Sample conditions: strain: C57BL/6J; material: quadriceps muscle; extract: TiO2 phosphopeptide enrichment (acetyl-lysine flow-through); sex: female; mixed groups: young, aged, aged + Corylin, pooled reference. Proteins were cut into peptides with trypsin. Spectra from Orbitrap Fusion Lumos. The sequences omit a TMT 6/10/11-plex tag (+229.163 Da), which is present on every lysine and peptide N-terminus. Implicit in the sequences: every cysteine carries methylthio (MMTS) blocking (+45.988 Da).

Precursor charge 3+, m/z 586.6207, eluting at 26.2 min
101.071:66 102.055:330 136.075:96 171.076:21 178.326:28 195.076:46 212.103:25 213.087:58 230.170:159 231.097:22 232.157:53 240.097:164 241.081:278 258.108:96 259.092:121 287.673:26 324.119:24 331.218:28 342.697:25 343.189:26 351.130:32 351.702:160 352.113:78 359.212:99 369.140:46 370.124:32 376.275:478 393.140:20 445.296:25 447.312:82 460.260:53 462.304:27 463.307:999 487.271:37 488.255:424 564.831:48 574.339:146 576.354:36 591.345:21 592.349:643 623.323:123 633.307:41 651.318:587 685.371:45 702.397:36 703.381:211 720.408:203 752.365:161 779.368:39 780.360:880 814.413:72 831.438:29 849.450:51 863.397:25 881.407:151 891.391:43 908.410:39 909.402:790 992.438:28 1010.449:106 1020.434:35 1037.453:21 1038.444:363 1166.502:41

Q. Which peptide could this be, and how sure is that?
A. EQ(deam)YEEEQESK (firm)

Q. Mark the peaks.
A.
- 463.307: y2
- 780.360: b4
- 909.402: b5
- 592.349: y3
- 651.318: b3
- 376.275: y1
- 488.255: b2
- 1038.444: b6
- 102.055: immonium E
- 241.081: int(EE-H2O)
- 703.381: y4-NH3
- 720.408: y4
- 240.097: int(EQ-H2O)
- 752.365: a4
- 351.702: y4-H2O(2+)
- 230.170: intact tag
- 881.407: a5
- 574.339: y3-H2O
- 623.323: a3
- 259.092: int(EE)
- 1010.449: a6
- 359.212: b1
- 258.108: int(EQ)
- 136.075: immonium Y
- 101.071: immonium Q
- 460.260: a2
- 232.157: y2(2+)
- 849.450: y5
- 891.391: b5-H2O
- 633.307: b3-H2O
- 1166.502: b7
- 702.397: y4-H2O
- 1020.434: b6-H2O
- 831.438: y5-H2O
- 331.218: a1
- 287.673: y3-H2O(2+)
- 445.296: y2-H2O
- 231.097: int(EE-CO)

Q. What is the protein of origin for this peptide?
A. Myosin-2 (Myh2, G3UW82), residues 1352 to 1361.

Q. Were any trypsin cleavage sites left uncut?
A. Missed sites: 0.

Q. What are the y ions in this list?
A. y1, y2, y3, y4 and y5.

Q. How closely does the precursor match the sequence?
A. Expected m/z 586.6209; deviation -0.3 ppm.